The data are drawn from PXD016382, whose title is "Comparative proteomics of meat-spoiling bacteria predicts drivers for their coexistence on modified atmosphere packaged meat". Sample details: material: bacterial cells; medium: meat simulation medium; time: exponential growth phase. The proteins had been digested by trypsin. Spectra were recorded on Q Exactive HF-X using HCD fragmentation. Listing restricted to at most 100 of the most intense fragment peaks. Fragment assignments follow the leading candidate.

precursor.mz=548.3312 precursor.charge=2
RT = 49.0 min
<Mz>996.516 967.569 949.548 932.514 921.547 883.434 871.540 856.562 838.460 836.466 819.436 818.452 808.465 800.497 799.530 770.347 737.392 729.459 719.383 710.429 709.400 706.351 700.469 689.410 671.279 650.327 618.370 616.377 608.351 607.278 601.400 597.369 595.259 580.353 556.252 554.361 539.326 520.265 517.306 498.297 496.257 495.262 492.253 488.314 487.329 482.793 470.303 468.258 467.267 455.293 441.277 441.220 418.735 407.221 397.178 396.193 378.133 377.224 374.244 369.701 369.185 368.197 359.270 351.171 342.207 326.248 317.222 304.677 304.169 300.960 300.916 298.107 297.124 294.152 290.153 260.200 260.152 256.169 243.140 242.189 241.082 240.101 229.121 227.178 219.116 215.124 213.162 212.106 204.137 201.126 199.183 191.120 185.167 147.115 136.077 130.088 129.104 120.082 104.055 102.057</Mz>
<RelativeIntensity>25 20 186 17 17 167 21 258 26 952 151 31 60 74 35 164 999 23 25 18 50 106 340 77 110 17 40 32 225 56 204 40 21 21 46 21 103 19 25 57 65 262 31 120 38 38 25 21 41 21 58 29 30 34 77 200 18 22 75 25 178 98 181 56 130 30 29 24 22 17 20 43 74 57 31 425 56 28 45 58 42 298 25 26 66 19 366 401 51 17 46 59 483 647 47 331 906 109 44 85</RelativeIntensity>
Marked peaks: y1 = 147.115, y2 = 260.200, y3 = 359.270, y4 = 488.314, y5 = 601.400, y6 = 700.469, y8 = 856.562, b2 = 240.101, b3 = 297.124, b4 = 396.193, b5 = 495.262, b6 = 608.351, b7 = 737.392, b8 = 836.466, b9 = 949.548, y1-H2O = 129.104, y1-NH3 = 130.088, y2-H2O = 242.189, y4-H2O = 470.303, b7-H2O = 719.383, b8-H2O = 818.452, b8-NH3 = 819.436, b9-NH3 = 932.514, a2 = 212.106, a4 = 368.197, a5 = 467.267, a6 = 580.353, a7 = 709.400, a8 = 808.465, a9 = 921.547, prec-H2O++ = 539.326, internal VL-CO = 185.167, internal EV-CO = 201.126, internal VL = 213.162, internal EV = 229.121, internal GVV = 256.169, internal VLE = 342.207, internal VVLE = 441.277, internal LEVI = 455.293, imm. E = 102.057
Sequence: QE[Dehydrated]GVVLEVIK (prob. 85%)
Mods: dehydration on E2
Monoisotopic mass: 1094.6336 Da
Error: +13.0 ppm
Explained intensity: 76%
Precursor neutral mass: 1094.648 Da